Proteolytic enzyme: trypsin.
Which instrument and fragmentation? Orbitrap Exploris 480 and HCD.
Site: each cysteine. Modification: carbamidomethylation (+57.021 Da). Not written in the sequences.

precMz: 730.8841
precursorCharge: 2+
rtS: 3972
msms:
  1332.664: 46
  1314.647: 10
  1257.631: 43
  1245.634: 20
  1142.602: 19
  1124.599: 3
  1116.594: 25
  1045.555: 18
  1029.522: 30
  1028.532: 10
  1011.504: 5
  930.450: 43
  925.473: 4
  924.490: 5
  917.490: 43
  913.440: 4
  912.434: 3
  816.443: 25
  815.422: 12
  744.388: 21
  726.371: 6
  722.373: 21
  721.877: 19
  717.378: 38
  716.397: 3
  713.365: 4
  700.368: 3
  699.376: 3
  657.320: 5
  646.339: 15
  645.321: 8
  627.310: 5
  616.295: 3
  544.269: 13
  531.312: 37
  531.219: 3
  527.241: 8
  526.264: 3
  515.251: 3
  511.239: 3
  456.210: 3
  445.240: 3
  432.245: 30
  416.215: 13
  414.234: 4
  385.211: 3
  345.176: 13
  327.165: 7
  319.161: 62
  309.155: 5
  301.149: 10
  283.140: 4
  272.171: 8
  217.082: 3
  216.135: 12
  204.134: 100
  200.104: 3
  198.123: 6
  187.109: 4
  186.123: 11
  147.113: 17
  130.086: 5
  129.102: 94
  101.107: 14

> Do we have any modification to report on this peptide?
No modification to report.

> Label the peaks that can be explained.
204.134 is y2, 129.102 is y1-H2O, 319.161 is y3, 1332.664 is y13, 930.450 is b9, 1257.631 is b12, 917.490 is y9, 717.378 is y7, 531.312 is y5, 432.245 is y4, 1029.522 is b10, 1116.594 is y11, 816.443 is y8, 722.373 is precursor-NH3 2+, 744.388 is b7, 1245.634 is y12, 721.877 is precursor-H2O 2+, 1142.602 is b11, 1045.555 is y10, 147.113 is y1, 646.339 is y6, 101.107 is a1, 345.176 is b3, 416.215 is b4, 544.269 is b5, 815.422 is b8, 216.135 is b2, 186.123 is y2-H2O, 1314.647 is b13, 1028.532 is y10-NH3, 301.149 is y3-H2O, 527.241 is b5-NH3, 645.321 is b6, 327.165 is b3-H2O, 726.371 is b7-H2O, 198.123 is b2-H2O, 130.086 is y1-NH3, 1011.504 is b10-H2O, 627.310 is b6-H2O, 414.234 is y4-H2O, 187.109 is y2-NH3, 716.397 is a7, 217.082 is internal SE, 912.434 is b9-H2O, 1124.599 is b11-H2O, 526.264 is b5-H2O, 385.211 is internal VADV, 200.104 is internal AQ

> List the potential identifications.
KSEAQTVADVLDGK 99%

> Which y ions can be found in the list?
y1, y2, y3, y4, y5, y6, y7, y8, y9, y10, y11, y12 and y13.

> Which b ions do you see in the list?
b2, b3, b4, b5, b6, b7, b8, b9, b10, b11, b12 and b13.